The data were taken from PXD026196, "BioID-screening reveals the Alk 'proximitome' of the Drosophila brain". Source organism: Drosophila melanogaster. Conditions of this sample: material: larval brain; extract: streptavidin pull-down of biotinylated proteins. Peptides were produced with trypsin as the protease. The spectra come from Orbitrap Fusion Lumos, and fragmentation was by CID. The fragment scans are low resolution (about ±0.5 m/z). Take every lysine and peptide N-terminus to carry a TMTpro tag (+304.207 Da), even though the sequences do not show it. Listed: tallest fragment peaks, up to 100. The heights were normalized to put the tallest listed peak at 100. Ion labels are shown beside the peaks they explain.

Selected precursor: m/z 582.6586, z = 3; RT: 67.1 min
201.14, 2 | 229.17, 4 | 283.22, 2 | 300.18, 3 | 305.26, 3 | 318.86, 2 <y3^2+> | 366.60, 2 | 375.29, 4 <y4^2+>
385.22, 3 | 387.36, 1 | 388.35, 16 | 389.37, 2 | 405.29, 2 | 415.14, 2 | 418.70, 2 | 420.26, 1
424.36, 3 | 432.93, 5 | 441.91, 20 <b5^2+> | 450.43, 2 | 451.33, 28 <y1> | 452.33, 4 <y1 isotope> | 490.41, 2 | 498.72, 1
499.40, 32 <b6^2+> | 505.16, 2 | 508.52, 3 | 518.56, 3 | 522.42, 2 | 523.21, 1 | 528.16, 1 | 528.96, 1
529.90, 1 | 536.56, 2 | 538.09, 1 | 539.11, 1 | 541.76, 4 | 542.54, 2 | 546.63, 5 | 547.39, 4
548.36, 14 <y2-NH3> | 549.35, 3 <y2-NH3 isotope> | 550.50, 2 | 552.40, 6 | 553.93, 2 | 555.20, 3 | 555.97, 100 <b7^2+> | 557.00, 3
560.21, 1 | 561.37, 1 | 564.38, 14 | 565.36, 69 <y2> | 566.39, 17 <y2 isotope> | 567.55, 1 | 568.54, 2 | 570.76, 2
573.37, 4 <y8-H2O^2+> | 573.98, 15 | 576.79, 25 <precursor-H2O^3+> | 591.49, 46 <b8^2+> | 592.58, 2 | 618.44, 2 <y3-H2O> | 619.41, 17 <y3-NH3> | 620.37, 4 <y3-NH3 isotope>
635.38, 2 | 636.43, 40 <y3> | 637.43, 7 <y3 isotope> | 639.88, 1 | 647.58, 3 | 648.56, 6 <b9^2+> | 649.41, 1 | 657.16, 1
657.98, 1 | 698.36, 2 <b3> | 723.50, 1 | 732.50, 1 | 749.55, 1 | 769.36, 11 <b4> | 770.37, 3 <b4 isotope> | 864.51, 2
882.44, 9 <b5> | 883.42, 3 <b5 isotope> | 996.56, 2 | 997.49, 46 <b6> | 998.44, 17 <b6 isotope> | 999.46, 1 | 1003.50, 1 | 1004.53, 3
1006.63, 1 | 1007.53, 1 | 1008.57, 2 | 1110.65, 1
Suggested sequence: DYDALDIANK 0.99
Mods: only the fixed ones; Monoisotopic mass: 1744.9493 Da; Mass error: +2.7 ppm; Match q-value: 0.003; Source protein: IP17216p (RpL23a, A1A6X4); Protein positions: 256-265; Organism: Drosophila melanogaster; Order not fixed by the main ion series: D1-D3